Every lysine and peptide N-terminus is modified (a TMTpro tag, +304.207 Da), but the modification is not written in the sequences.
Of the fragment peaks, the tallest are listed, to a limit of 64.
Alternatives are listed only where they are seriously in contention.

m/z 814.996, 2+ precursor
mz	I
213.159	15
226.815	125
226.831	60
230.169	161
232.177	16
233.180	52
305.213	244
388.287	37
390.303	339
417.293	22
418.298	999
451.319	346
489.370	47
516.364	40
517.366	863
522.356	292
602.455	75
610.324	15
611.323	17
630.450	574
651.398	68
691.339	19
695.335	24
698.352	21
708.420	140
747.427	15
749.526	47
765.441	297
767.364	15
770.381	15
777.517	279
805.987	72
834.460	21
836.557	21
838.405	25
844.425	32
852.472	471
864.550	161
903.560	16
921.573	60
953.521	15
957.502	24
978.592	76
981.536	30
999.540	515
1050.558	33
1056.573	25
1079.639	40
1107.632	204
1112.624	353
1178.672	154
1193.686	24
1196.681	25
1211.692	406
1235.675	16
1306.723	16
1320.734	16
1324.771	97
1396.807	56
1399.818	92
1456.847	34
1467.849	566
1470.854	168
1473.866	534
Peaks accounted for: 451.319 (y1+); 522.356 (y2+); 651.398 (y3+); 708.420 (y4+); 765.441 (y5+); 852.472 (y6+); 999.540 (y7+); 1112.624 (y8+); 1211.692 (y9+); 418.298 (b1+); 517.366 (b2+); 630.450 (b3+); 777.517 (b4+); 864.550 (b5+); 921.573 (b6+); 978.592 (b7+); 1107.632 (b8+); 1178.672 (b9+); 747.427 (y5-H2O+); 834.460 (y6-H2O+); 981.536 (y7-H2O+); 1193.686 (y9-H2O+); 903.560 (b6-H2O+); 390.303 (a1+); 489.370 (a2+); 602.455 (a3+); 749.526 (a4+); 836.557 (a5+); 1079.639 (a8+); 805.987 (prec-H2O++); 213.159 (internal VI); 305.213 (whole tag)
Top candidate: IVIFSGGEAK (confidence 0.99)
Mods: only the fixed ones; Monoisotopic mass: 1627.9794 Da; Explained intensity: 75%; Bond coverage: 9 of 9; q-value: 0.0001; Observed mass: 1627.977 Da

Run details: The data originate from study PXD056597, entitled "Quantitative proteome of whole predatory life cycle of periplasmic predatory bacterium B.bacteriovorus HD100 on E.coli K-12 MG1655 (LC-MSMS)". Taxonomy: Bdellovibrio bacteriovorus HD100. Protease: trypsin. The instrument in this experiment was Orbitrap Fusion Lumos.